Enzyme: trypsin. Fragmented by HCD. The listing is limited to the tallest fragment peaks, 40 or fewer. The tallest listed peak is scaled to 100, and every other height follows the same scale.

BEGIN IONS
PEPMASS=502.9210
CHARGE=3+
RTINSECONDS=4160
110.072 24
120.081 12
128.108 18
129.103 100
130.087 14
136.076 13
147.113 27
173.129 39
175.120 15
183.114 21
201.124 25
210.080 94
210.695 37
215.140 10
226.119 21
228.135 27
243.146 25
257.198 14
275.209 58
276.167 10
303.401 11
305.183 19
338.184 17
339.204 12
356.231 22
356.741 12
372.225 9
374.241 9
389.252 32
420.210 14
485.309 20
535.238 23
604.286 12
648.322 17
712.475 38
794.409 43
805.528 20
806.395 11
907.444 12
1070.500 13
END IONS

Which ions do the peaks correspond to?
147.113: y1 +K, 305.183: y3 +GT, 420.210: y4 +D, 535.238: y5 +D, 648.322: y6 +L, 806.395: y8 +GT, 907.444: y9 +T, 1070.500: y10 +Y, 604.286: y11^2 +H, 201.124: b2 +VT, 129.103: y1-H2O, 130.087: y1-NH3, 183.114: b2-H2O, 173.129: a2, 338.184: TVH internal, 110.072: imm(H), 136.076: imm(Y)

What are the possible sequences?
1. VTVHYTGTLDDGTK [almost certain]

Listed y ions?
y1, y3, y4, y5, y6, y8, y9, y10 and y11.